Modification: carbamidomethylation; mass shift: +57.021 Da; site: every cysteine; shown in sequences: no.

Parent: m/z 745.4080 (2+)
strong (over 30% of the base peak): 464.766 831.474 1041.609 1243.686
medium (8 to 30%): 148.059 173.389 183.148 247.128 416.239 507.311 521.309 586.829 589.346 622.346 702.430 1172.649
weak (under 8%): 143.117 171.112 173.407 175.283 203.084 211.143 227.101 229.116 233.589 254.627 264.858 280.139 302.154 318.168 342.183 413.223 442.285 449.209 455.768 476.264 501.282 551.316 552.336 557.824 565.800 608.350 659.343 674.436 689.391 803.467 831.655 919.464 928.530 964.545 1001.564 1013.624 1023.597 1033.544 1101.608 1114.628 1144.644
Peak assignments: 148.059 -> y1 | 247.128 -> y2 | 318.168 -> y3 | 449.209 -> y4 | 659.343 -> y6 | 280.139 -> b3 | 476.264 -> b5 | 589.346 -> b6 | 702.430 -> b7 | 831.474 -> b8 | 416.239 -> b8++ | 928.530 -> b9 | 464.766 -> b9++ | 1041.609 -> b10 | 521.309 -> b10++ | 1172.649 -> b11 | 586.829 -> b11++ | 1243.686 -> b12 | 622.346 -> b12++ | 229.116 -> y2-H2O | 1023.597 -> b10-H2O | 674.436 -> a7 | 143.117 -> int. AV-CO | 171.112 -> int. AV | 183.148 -> int. PI-CO | 203.084 -> int. MA | 211.143 -> int. PI | 227.101 -> int. EP | 302.154 -> int. MAV | 342.183 -> int. PIM | 413.223 -> int. PIMA | 552.336 -> int. PVLLE
Candidates:
1) AAHPVLLEPIMAVE, 0.99
Monoisotopic mass: 1488.8010 Da
Precursor mass error: +0.3 ppm
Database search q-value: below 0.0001
Protein: Elongation factor G (fusA2, A0A0D8FXL9)
Protein positions: 597-610
Neutral mass: 1488.801 Da
Peptide ends: one end was not made by the enzyme

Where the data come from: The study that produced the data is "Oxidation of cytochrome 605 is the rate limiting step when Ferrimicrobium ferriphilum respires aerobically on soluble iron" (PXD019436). Material from Ferrimicrobium acidiphilum DSM 19497 was analysed. The sample: run type: fraction series; strain: DSM 19497; material: cells; fraction: basic reverse phase fraction 10. The peptides come from proteins digested with trypsin. Fragmentation: HCD; instrument: Orbitrap Fusion.